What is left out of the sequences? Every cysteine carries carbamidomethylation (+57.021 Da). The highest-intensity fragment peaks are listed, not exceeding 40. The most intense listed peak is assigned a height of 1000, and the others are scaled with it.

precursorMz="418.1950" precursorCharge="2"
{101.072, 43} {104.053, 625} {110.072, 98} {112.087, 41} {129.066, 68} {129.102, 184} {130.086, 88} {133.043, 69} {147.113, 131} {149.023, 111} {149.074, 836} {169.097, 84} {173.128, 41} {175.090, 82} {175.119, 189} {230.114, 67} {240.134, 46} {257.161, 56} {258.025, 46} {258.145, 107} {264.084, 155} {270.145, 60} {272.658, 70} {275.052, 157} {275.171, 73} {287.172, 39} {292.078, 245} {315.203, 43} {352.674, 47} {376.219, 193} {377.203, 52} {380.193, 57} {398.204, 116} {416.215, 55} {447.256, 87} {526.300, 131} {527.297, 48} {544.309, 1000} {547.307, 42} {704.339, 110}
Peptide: MCPATQK (prob. 0.99)
Mods: only the fixed ones; Molecular formula: C33H58N10O11S2; Calculated mass: 834.3728 Da; Precursor error: +3.2 ppm; Backbone bonds with an ion: 6 of 6; Species: Homo sapiens; Order taken from the database: none
Ion assignments: 147.11 y1 +K, 275.17 y2 +Q, 376.22 y3 +T, 447.26 y4 +A, 544.31 y5 +P, 272.66 y5 2+, 704.34 y6 +C, 352.67 y6 2+, 292.08 b2 +MC, 129.10 y1-H2O, 130.09 y1-NH3, 257.16 y2-H2O, 258.15 y2-NH3, 526.30 y5-H2O, 264.08 a2, 169.10 internal-PA, 230.11 internal-TQ, 270.15 internal-PAT, 398.20 internal-PATQ, 101.07 Q immonium, 104.05 M immonium, 133.04 C(cam) immonium

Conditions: The sample material stems from Homo sapiens. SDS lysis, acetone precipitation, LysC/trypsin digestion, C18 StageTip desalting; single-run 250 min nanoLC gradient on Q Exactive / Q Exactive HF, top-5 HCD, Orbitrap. Sample conditions: material: cell line; strain: SNU119. Proteolysis was carried out with trypsin. For these spectra the fragmentation method was HCD.